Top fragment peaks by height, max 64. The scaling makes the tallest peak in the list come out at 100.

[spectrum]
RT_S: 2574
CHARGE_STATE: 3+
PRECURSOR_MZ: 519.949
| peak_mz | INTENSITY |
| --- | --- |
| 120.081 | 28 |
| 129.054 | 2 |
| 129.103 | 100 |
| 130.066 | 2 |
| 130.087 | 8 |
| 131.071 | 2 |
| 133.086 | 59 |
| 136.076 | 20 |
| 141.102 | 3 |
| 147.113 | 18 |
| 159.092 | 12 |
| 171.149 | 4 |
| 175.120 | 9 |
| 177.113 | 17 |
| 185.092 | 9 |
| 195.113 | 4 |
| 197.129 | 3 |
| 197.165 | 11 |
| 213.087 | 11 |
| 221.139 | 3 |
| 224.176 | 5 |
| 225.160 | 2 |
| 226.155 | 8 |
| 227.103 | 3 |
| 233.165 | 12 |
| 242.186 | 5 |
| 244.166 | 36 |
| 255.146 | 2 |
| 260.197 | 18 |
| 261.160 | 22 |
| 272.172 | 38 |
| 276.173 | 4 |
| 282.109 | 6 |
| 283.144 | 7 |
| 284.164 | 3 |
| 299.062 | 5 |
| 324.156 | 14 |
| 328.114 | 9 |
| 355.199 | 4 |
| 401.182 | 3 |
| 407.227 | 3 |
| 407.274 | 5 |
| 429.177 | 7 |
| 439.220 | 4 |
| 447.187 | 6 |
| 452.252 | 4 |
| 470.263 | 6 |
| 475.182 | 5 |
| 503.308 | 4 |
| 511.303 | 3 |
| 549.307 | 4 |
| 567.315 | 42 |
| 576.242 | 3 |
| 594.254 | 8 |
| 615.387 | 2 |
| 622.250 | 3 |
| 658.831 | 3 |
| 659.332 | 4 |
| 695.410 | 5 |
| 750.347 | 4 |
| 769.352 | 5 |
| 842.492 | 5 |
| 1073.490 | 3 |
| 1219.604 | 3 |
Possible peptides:
- KLPDS[+27.9949]FFKPPEPK: fairly high, 85%
- other: very low, 15%
Modifications: formylation on S5
Molecular formula: C75H112N16O20
Theoretical neutral mass: 1556.8239 Da
Matched intensity: 48%
Bond coverage: 7 of 12
Protein's organism: Homo sapiens
Observed mass: 1556.825 Da
Ions assigned:
- y1-H2O, 129.10
- y5, 567.32
- y2, 244.17
- immonium F, 120.08
- y1, 147.11
- internal PPE, 324.16
- internal PDS[+27.9949], 328.11
- y2-H2O, 226.16
- y1-NH3, 130.09
- y4, 470.26
- y6, 695.41
- internal PDS[+27.9949]F, 475.18
- b2, 242.19
- b2-H2O, 224.18
- y3-H2O, 355.20
- internal PDS[+27.9949]FFK, 750.35
- y5-H2O, 549.31
- y4-H2O, 452.25
- y11++ isotope, 659.33
- y10, 1219.60
- internal PDS[+27.9949]FF, 622.25
- y11++, 658.83
- y5++, 284.16
- b2-NH3, 225.16

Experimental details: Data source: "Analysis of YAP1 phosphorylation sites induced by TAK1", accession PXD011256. The biological source of the sample is Homo sapiens. Experimental condition: strain: HEK293T; material: cells; genotype: Flag-YAP with HA-TAK1 kinase-dead overexpression; extract: anti-Flag immunoprecipitate (YAP). Digest: trypsin. The spectra come from LTQ Orbitrap Elite, and fragmentation was by HCD.